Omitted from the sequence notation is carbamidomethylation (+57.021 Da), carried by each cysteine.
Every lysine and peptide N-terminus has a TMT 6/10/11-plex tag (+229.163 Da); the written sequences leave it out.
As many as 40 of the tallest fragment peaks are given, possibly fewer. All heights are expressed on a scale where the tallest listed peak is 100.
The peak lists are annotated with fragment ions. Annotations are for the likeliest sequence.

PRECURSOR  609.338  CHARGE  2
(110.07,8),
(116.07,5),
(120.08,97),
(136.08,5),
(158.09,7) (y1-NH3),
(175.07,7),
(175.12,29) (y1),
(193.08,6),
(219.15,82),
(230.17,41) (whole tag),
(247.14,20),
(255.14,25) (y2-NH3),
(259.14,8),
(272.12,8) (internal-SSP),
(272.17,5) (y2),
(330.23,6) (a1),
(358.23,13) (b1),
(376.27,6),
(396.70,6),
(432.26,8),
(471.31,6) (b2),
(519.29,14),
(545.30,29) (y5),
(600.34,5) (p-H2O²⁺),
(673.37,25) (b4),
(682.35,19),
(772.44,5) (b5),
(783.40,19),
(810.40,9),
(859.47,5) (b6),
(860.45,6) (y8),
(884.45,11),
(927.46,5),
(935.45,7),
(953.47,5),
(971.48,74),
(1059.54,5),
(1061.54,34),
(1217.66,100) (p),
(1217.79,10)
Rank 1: QLSDVSSPR
Estimated probability: 99%
Modified residues: only the fixed ones; Formula: C48[13C]4H89N14[15N]O18; Calculated mass: 1216.6615 Da; Bonds covered: 7 of 8; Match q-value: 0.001; Organism: Homo sapiens; Precursor neutral mass: 1216.661 Da

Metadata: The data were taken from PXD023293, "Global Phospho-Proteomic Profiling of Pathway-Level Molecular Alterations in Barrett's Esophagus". The sample material stems from Homo sapiens. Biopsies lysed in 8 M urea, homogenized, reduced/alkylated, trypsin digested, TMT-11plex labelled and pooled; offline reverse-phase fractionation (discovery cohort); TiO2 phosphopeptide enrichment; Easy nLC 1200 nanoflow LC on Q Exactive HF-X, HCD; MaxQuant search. Digestion was done with trypsin. The instrument in this experiment was Q Exactive HF-X. Processing: isotope clusters collapsed and converted to charge 1; other peaks left as measured.